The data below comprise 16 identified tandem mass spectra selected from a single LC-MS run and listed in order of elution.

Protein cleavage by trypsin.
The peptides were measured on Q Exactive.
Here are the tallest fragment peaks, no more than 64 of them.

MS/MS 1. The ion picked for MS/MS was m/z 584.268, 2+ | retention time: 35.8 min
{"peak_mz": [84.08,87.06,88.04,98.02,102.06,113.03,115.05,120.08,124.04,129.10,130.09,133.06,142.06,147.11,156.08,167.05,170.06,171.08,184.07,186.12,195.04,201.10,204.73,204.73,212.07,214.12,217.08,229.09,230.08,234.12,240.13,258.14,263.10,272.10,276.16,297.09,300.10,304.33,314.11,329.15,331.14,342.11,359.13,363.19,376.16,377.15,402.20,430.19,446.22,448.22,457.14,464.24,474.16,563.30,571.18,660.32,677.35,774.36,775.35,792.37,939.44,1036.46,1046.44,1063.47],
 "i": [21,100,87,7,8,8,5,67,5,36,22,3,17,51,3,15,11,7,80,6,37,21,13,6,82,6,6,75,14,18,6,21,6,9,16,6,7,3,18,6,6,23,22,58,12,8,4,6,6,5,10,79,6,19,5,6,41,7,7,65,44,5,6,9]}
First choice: NNFDNVTSEK (almost certain)
Calculated monoisotopic mass: 1166.5204 Da; Bond coverage: 8 of 9; Neutral mass: 1166.521 Da
Peak annotations:
84.08	immonium K-NH3
87.06	a(1)
88.04	immonium D
102.06	immonium E
120.08	immonium F
129.10	y(1)-H2O
130.09	y(1)-NH3
147.11	y(1)
186.12	int(NV-CO)
201.10	a(2)
212.07	b(2)-NH3
214.12	int(NV)
217.08	int(SE)
229.09	b(2)
230.08	int(DN)
258.14	y(2)-H2O
263.10	int(FD)
276.16	y(2)
329.15	int(DNV)
359.13	b(3)-NH3
363.19	y(3)
376.16	b(3)
377.15	int(NFD)
402.20	int(NVTS)
430.19	int(DNVT)
446.22	y(4)-H2O
464.24	y(4)
474.16	b(4)-NH3
563.30	y(5)
660.32	y(6)-NH3
677.35	y(6)
774.36	y(7)-H2O
775.35	y(7)-NH3
792.37	y(7)
939.44	y(8)
1036.46	y(9)-NH3

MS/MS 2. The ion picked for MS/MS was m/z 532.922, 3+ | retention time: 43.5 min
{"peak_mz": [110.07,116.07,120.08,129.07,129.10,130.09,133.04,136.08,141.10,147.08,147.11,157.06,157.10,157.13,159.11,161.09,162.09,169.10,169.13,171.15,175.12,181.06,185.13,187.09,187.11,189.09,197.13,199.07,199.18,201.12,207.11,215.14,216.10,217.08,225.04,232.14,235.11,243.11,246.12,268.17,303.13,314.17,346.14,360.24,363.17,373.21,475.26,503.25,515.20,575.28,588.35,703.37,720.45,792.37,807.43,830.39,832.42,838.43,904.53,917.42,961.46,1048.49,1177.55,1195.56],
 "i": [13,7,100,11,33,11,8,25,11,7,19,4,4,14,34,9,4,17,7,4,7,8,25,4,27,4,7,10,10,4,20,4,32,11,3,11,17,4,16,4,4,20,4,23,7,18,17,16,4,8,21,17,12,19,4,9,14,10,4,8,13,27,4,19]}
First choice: VSSQFSEEDLDGRK (almost certain)
Calculated monoisotopic mass: 1595.7427 Da; Bond coverage: 10 of 13; Neutral mass: 1595.744 Da
Peak annotations:
120.08	immonium F
129.10	y(1)-H2O
130.09	y(1)-NH3
147.11	y(1)
159.11	a(2)
169.10	b(2)-H2O
187.11	b(2)
189.09	int(SE-CO)
199.07	int(SE-H2O)
207.11	int(FS-CO)
216.10	int(SQ)
217.08	int(SE)
235.11	int(FS)
303.13	int(SSQ)
360.24	y(3)
363.17	int(SQF)
475.26	y(4)
588.35	y(5)
703.37	y(6)
832.42	y(7)
961.46	y(8)
1048.49	y(9)
1177.55	y(10)-H2O
1195.56	y(10)

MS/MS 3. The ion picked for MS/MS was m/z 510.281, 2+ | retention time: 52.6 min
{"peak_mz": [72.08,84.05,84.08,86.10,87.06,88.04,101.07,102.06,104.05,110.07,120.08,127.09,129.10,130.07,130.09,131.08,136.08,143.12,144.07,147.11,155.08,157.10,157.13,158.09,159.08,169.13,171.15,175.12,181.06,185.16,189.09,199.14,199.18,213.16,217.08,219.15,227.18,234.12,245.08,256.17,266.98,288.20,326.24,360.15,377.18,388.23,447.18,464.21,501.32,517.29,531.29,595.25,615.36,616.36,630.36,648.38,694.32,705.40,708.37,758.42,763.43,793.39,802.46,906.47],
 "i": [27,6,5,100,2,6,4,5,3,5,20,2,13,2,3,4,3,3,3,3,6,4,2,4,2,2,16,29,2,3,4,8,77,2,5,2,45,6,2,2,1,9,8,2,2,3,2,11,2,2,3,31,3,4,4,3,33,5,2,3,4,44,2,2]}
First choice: LIVVMSSDR (almost certain)
Calculated monoisotopic mass: 1018.5481 Da; Bond coverage: 7 of 8; Neutral mass: 1018.547 Da
Peak annotations:
72.08	immonium V
86.10	immonium L/I
88.04	immonium D
104.05	immonium M
158.09	y(1)-NH3
171.15	int(VV-CO)
175.12	y(1)
185.16	int(IV-CO)
199.14	int(VV)
199.18	a(2)
213.16	int(IV)
227.18	b(2)
326.24	b(3)
360.15	y(3)-NH3
377.18	y(3)
447.18	y(4)-NH3
464.21	y(4)
595.25	y(5)
694.32	y(6)
793.39	y(7)
906.47	y(8)

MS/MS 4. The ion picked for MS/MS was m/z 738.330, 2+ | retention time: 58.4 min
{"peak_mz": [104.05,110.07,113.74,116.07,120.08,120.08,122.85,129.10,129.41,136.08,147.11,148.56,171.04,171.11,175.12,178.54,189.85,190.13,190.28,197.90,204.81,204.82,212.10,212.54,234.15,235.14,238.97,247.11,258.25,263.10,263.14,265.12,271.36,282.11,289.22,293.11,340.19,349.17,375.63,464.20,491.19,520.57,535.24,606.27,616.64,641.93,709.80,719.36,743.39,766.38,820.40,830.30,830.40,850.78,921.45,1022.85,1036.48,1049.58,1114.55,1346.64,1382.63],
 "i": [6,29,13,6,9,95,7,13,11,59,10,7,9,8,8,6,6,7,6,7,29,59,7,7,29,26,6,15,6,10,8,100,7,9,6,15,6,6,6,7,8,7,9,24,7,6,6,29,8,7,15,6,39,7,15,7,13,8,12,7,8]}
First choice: EYFDTTLAADDSK (almost certain)
Calculated monoisotopic mass: 1474.6464 Da; Bond coverage: 11 of 12; Neutral mass: 1474.645 Da
Peak annotations:
120.08	immonium F
129.10	y(1)-H2O
136.08	immonium Y
147.11	y(1)
234.15	y(2)
263.10	int(FD)
265.12	a(2)
293.11	b(2)
349.17	y(3)
464.20	y(4)
535.24	y(5)
606.27	y(6)
719.36	y(7)
820.40	y(8)
921.45	y(9)
1036.48	y(10)

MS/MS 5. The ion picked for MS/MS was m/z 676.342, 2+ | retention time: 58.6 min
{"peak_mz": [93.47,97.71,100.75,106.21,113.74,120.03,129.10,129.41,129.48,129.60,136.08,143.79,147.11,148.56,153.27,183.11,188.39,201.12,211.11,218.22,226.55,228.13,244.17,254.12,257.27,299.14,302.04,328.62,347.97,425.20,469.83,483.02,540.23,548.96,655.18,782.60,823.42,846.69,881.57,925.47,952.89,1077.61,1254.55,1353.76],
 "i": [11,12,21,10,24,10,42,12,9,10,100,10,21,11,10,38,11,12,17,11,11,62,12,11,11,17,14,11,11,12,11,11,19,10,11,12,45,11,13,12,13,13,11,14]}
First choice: LNEATGLIDYDK (highly likely)
Calculated monoisotopic mass: 1350.6667 Da; Bond coverage: 5 of 11; Neutral mass: 1350.669 Da
Peak annotations:
129.10	y(1)-H2O
136.08	immonium Y
147.11	y(1)
211.11	b(2)-NH3
228.13	b(2)
425.20	y(3)
540.23	y(4)
823.42	y(7)

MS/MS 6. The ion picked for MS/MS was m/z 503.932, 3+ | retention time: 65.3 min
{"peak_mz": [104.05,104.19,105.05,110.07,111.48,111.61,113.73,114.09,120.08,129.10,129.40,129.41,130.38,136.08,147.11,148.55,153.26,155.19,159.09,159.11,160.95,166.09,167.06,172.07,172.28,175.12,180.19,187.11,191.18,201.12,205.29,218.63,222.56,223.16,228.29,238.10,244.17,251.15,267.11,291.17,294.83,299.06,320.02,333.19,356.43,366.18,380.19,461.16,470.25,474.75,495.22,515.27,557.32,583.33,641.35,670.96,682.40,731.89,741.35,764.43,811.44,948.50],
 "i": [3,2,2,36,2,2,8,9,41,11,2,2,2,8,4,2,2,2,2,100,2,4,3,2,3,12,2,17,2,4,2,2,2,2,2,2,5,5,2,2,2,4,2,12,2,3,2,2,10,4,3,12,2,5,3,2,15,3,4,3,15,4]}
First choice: SVFDLHEVIHSAR (almost certain)
Calculated monoisotopic mass: 1508.7736 Da; Bond coverage: 8 of 12; Neutral mass: 1508.774 Da
Peak annotations:
110.07	immonium H
120.08	immonium F
159.11	a(2)
175.12	y(1)
187.11	b(2)
223.16	int(LH-CO)
251.15	int(LH)
267.11	int(HE)
333.19	y(3)
366.18	int(DLH)
380.19	int(LHE)
470.25	y(4)
474.75	y(8)++
495.22	int(DLHE)
583.33	y(5)
682.40	y(6)
811.44	y(7)
948.50	y(8)

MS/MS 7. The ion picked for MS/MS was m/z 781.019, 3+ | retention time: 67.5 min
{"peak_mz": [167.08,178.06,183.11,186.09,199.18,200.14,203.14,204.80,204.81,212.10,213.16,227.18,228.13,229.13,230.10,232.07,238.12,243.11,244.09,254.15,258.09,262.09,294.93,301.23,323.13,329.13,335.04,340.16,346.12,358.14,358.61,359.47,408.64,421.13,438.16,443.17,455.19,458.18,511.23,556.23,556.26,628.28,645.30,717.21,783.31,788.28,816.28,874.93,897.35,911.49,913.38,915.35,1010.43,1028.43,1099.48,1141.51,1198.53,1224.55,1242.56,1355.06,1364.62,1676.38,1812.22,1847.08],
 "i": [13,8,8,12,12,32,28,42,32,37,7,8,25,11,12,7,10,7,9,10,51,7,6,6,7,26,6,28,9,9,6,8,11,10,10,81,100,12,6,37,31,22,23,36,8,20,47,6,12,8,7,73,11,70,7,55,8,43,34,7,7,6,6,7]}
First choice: C[Carbamidomethyl]C[Carbamidomethyl]DGSHVVLITPNQDPC[Carbamidomethyl]ANLA (highly likely)
Calculated monoisotopic mass: 2340.0297 Da; Bond coverage: 8 of 20; Neutral mass: 2340.035 Da
Peak annotations:
203.14	y(2)
329.13	int(PC[Carbamidomethyl]A)
340.16	int(PNQ)
346.12	int(C[Carbamidomethyl]AN)
358.14	int(NQD)
408.64	b(7)++
443.17	int(PC[Carbamidomethyl]AN)
455.19	int(PNQD)
458.18	b(8)++
556.26	int(PC[Carbamidomethyl]ANL)
628.28	y(6)-NH3
645.30	y(6)
717.21	b(6)
788.28	a(7)
816.28	b(7)
915.35	b(8)
1028.43	b(9)
1099.48	y(10)
1141.51	b(10)
1224.55	b(11)-H2O
1242.56	b(11)

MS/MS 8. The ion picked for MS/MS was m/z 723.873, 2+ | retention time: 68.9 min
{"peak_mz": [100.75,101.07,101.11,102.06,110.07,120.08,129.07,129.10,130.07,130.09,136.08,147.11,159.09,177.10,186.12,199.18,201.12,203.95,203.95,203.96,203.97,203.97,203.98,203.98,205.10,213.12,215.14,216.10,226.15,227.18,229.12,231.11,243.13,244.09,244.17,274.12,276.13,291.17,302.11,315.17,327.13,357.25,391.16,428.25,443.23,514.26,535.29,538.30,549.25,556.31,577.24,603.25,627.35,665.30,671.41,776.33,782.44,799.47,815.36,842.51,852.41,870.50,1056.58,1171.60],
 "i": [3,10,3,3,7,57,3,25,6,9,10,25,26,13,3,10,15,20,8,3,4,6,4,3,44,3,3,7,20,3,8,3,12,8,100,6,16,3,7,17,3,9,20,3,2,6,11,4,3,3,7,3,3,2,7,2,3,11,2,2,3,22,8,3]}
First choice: FGADWAQSQVIPK (almost certain)
Calculated monoisotopic mass: 1445.7303 Da; Bond coverage: 9 of 12; Neutral mass: 1445.731 Da
Peak annotations:
101.07	immonium Q
101.11	immonium K
120.08	immonium F
129.07	int(GA)
129.10	y(1)-H2O
130.09	y(1)-NH3
147.11	y(1)
159.09	immonium W
177.10	a(2)
205.10	b(2)
216.10	int(QS)
226.15	y(2)-H2O
244.09	int(GAD)
244.17	y(2)
274.12	int(DW-CO)
276.13	b(3)
302.11	int(DW)
315.17	int(SQV)
357.25	y(3)
391.16	b(4)
428.25	int(SQVI)
443.23	int(QSQV)
549.25	a(5)
577.24	b(5)
671.41	y(6)
776.33	b(7)
782.44	y(7)-NH3
799.47	y(7)
870.50	y(8)
1056.58	y(9)
1171.60	y(10)

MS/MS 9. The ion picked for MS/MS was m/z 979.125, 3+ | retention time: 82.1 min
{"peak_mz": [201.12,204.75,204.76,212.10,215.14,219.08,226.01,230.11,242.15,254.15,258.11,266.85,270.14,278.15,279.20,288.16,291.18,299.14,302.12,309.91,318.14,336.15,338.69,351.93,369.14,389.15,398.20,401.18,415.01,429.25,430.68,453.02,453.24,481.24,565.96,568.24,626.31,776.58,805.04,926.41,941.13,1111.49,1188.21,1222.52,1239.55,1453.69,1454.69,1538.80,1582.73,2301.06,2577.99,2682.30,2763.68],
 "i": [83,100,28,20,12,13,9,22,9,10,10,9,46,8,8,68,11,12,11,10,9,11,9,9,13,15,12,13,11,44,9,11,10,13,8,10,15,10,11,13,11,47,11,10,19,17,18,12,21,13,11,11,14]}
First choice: SISMTSFTQQEIETLQGQGNEYC[Carbamidomethyl]RK (highly likely)
Calculated monoisotopic mass: 2934.3488 Da; Bond coverage: 7 of 24; Neutral mass: 2934.353 Da
Peak annotations:
201.12	b(2)
270.14	b(3)-H2O
288.16	b(3)
318.14	int(TSF-H2O)
336.15	int(TSF)
401.18	b(4)-H2O
626.31	y(4)
926.41	y(7)
1239.55	y(10)
1453.69	y(12)
1454.69	y(12) isotope
1582.73	y(13)

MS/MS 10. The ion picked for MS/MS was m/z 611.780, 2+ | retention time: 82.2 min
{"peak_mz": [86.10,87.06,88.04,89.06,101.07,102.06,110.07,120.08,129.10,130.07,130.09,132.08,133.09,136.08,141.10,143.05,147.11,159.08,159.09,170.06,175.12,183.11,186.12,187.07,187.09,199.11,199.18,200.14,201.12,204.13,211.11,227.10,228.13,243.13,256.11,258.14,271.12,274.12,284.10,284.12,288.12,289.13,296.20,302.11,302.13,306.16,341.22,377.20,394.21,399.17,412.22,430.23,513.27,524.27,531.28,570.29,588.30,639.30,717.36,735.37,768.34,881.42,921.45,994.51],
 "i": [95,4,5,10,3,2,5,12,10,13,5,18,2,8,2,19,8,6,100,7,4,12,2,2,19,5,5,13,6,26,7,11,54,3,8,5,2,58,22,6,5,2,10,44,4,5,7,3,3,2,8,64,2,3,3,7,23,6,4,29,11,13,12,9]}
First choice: DWWFGTPEGK (almost certain)
Calculated monoisotopic mass: 1221.5455 Da; Bond coverage: 7 of 9; Neutral mass: 1221.545 Da
Peak annotations:
88.04	a(1)
102.06	immonium E
120.08	immonium F
129.10	y(1)-H2O
130.09	y(1)-NH3
147.11	y(1)
159.08	int(GT)
159.09	immonium W
186.12	y(2)-H2O
187.07	int(EG)
199.11	int(TP)
204.13	y(2)
227.10	int(PE)
274.12	a(2)
284.10	b(2)-H2O
284.12	int(PEG)
302.11	b(2)
412.22	y(4)-H2O
430.23	y(4)
513.27	y(5)-H2O
531.28	y(5)
570.29	y(6)-H2O
588.30	y(6)
717.36	y(7)-H2O
735.37	y(7)
921.45	y(8)
Probable second peptide in the scan: INILEDFTEK [z=2] - b(2) 228.13, b(3) 341.22, y(3) 377.20, y(4) 524.27, y(5) 639.30, y(6) 768.34, y(7) 881.42, y(8) 994.51

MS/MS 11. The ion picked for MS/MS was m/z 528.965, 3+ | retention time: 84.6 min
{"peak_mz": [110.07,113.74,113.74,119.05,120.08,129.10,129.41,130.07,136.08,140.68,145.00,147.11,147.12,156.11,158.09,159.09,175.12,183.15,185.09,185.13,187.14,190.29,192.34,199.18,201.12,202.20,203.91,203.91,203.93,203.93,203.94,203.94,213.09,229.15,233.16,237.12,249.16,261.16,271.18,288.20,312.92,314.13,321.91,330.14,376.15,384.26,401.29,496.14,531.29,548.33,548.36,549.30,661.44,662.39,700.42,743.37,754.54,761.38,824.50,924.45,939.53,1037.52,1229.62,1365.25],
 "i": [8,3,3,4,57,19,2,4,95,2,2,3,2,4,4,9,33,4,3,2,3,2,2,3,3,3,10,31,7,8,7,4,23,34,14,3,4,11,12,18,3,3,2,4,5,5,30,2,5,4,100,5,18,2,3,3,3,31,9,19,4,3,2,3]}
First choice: KVGYTPDYIFLLR (almost certain)
Calculated monoisotopic mass: 1583.8712 Da; Bond coverage: 8 of 12; Neutral mass: 1583.873 Da
Peak annotations:
120.08	immonium F
136.08	immonium Y
158.09	y(1)-NH3
175.12	y(1)
185.09	int(PD-CO)
213.09	int(PD)
233.16	int(IF-CO)
261.16	int(IF)
271.18	y(2)-NH3
288.20	y(2)
314.13	int(TPD)
376.15	int(PDY)
384.26	y(3)-NH3
401.29	y(3)
531.29	b(5)-H2O
548.36	y(4)
549.30	b(5)
661.44	y(5)
743.37	b(7)-H2O
761.38	b(7)
824.50	y(6)
924.45	b(8)
939.53	y(7)
1037.52	b(9)

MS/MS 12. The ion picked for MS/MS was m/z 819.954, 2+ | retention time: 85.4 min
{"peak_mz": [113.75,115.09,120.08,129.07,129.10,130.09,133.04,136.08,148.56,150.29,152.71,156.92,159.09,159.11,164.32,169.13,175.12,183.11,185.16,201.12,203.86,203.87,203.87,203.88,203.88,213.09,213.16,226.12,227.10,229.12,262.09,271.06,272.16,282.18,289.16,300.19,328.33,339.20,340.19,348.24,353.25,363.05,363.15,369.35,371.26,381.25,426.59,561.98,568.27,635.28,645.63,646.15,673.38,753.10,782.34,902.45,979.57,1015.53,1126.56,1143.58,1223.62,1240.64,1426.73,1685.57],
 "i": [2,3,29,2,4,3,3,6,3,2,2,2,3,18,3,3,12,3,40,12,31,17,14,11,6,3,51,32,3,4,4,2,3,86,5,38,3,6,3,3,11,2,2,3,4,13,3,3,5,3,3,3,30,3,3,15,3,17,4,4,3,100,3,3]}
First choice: VLSVPQINDWVVNR (almost certain)
Calculated monoisotopic mass: 1637.8889 Da; Bond coverage: 9 of 13; Neutral mass: 1637.893 Da
Peak annotations:
159.09	immonium W
175.12	y(1)
183.11	int(LS-H2O)
185.16	a(2)
201.12	int(LS)
213.16	b(2)
226.12	int(PQ)
282.18	b(3)-H2O
289.16	y(2)
300.19	b(3)
339.20	int(PQI)
381.25	b(4)-H2O
568.27	int(PQIND)
673.38	y(5)
902.45	y(7)
1015.53	y(8)
1126.56	y(9)-NH3
1143.58	y(9)
1223.62	y(10)-NH3
1240.64	y(10)
1426.73	y(12)

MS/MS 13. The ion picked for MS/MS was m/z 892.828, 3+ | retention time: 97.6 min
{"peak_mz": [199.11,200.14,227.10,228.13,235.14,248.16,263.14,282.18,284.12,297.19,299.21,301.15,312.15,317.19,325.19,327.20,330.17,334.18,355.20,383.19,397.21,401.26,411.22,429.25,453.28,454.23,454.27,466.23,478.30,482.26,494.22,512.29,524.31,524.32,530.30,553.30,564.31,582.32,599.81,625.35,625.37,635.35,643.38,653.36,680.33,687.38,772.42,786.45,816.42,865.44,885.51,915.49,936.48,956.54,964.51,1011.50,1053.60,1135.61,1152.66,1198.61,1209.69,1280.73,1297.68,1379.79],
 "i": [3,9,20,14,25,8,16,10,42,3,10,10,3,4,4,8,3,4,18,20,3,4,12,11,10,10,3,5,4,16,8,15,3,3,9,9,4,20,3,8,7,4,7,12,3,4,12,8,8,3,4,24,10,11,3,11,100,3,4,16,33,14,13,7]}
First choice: VYAKGPGLEPEGVVAGVPALFTIYTK (almost certain)
Calculated monoisotopic mass: 2675.4574 Da; Bond coverage: 17 of 25; Neutral mass: 2675.462 Da
Peak annotations:
199.11	int(EP-CO)
200.14	int(AK)
227.10	int(EP)
228.13	int(VAG)
235.14	a(2)
248.16	y(2)
263.14	b(2)
282.18	int(PAL)
284.12	int(PEG)
325.19	int(GPGL)
327.20	int(GVVA)
334.18	b(3)
383.19	int(PEGV)
397.21	int(PGLE)
411.22	y(3)
429.25	int(PALF)
482.26	int(PEGVV)
524.31	y(4)
530.30	int(PALFT)
553.30	int(PEGVVA)
599.81	b(12)++
625.35	y(5)
643.38	int(PALFTI)
772.42	y(6)
786.45	b(8)
885.51	y(7)
915.49	b(9)
956.54	y(8)
1053.60	y(9)
1152.66	y(10)
1198.61	b(12)
1209.69	y(11)
1280.73	y(12)
1297.68	b(13)
1379.79	y(13)

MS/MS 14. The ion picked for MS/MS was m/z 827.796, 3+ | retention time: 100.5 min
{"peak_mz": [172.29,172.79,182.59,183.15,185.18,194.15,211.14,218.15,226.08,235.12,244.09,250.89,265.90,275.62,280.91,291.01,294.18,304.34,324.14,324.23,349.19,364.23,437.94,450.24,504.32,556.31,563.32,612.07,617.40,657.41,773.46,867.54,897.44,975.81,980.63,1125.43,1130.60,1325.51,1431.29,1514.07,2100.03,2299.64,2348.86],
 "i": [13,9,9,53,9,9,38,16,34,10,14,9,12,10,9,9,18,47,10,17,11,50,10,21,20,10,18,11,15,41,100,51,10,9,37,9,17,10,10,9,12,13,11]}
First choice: LLHPPVPILQNEGNWPLLTMAK (highly likely)
Calculated monoisotopic mass: 2480.3614 Da; Bond coverage: 10 of 21; Neutral mass: 2480.366 Da
Peak annotations:
183.15	int(PI-CO)
211.14	int(PI)
218.15	y(2)
226.08	int(NE-H2O)
235.12	int(HP)
244.09	int(NE)
294.18	int(PPV)
324.23	int(PIL)
349.19	y(3)
364.23	b(3)
450.24	y(4)
504.32	int(PPVPI)
556.31	int(PLLTM)
563.32	y(5)
617.40	int(PPVPIL)
657.41	b(6)
773.46	y(7)
867.54	b(8)
980.63	b(9)
1130.60	y(10)

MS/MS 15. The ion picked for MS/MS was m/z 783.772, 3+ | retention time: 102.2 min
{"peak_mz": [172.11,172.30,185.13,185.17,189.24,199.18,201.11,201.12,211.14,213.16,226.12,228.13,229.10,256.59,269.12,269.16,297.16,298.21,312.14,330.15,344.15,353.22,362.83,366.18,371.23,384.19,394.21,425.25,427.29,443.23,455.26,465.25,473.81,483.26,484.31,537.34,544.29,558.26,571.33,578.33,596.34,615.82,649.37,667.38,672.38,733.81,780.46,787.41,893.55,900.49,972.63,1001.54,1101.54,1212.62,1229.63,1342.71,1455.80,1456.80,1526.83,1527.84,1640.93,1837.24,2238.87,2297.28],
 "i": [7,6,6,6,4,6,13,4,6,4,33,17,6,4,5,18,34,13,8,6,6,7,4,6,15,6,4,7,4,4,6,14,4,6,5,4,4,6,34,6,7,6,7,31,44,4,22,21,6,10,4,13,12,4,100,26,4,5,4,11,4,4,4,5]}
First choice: GGLPGAASVLAILPMTLDTPGNRK (highly likely)
Calculated monoisotopic mass: 2348.2886 Da; Bond coverage: 10 of 23; Neutral mass: 2348.294 Da
Peak annotations:
226.12	int(PGA)
228.13	b(3)
269.12	int(PGN)
297.16	int(PGAA)
298.21	int(LAI)
312.14	int(PMT-H2O)
330.15	int(PMT)
371.23	int(ASVL)
384.19	int(PGAAS)
394.21	y(7)++
443.23	int(LPMT)
483.26	int(PGAASV)
558.26	int(PMTLD)
571.33	y(5)
672.38	y(6)
787.41	y(7)
900.49	y(8)
1001.54	y(9)
1229.63	y(11)
1342.71	y(12)
1455.80	y(13)
1456.80	y(13) isotope
1526.83	y(14)

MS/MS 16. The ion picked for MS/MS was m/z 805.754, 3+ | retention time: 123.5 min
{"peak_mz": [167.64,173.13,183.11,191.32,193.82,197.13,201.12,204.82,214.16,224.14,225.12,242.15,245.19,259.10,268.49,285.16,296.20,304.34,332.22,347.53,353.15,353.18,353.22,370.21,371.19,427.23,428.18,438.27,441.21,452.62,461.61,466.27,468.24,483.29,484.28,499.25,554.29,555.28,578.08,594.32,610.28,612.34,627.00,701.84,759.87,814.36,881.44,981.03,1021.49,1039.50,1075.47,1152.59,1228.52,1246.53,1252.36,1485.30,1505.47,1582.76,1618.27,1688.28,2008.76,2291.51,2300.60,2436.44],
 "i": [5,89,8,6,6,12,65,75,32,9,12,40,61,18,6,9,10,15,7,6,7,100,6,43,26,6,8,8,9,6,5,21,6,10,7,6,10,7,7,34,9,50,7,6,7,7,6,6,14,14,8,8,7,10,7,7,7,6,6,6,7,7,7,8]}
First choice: QLQLEPDGTGLSC[Carbamidomethyl]SLSNGLLSLL (highly likely)
Calculated monoisotopic mass: 2414.2363 Da; Bond coverage: 9 of 22; Neutral mass: 2414.240 Da
Peak annotations:
173.13	int(LS-CO)
183.11	int(LS-H2O)
201.12	int(LS)
214.16	a(2)
224.14	b(2)-H2O
225.12	b(2)-NH3
242.15	b(2)
245.19	y(2)
259.10	int(SNG)
285.16	int(NGL)
332.22	y(3)
353.18	b(3)-NH3
370.21	b(3)
371.19	int(QLE)
428.18	int(PDGTG)
466.27	b(4)-NH3
468.24	int(QLEP)
483.29	b(4)
484.28	int(LQLE)
594.32	b(5)-H2O
612.34	b(5)
881.44	b(8)
1021.49	b(10)-H2O
1039.50	b(10)
1152.59	b(11)